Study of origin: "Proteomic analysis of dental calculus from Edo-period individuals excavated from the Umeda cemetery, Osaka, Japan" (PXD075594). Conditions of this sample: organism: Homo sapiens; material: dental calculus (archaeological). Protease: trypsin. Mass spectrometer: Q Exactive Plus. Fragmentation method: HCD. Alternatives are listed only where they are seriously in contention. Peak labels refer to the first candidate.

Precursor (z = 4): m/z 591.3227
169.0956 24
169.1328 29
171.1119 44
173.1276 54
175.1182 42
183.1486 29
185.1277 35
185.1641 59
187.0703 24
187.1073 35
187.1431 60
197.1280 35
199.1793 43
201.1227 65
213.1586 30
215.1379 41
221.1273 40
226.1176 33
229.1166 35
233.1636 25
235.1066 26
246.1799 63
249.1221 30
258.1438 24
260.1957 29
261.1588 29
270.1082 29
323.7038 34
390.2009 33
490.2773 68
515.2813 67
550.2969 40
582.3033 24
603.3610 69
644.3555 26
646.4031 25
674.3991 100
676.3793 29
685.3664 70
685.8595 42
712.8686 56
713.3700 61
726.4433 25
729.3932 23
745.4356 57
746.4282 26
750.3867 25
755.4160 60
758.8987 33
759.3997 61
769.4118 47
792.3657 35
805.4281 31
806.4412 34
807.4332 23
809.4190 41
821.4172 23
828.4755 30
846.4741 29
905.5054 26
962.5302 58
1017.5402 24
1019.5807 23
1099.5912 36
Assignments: 246.1799 y2; 515.2813 y5; 258.1438 y5^2; 806.4412 y7; 905.5054 y8; 962.5302 y9; 1099.5912 y10; 550.2969 y10^2; 685.3664 y13^2; 758.8987 y14^2; 809.4190 y15^2; 490.2773 b4; 603.3610 b5; 674.3991 b6; 745.4356 b7; 846.4741 b8; 729.3932 b14^2; 750.3867 y14-NH3^2; 828.4755 b8-H2O; 646.4031 a6; 270.1082 internal PGN(deam)
Peptide candidates:
1) GRYLLAATFGNVHGVYKPGN(deam)VK (prob. 95%)
Modifications: deamidation on N20; Molecular formula: C109H168N30O29; Bonds covered: 12 of 21; Order not shown by the fragments: G1-L4, G10-V12, Y16-K17, P18-N20, V21-K22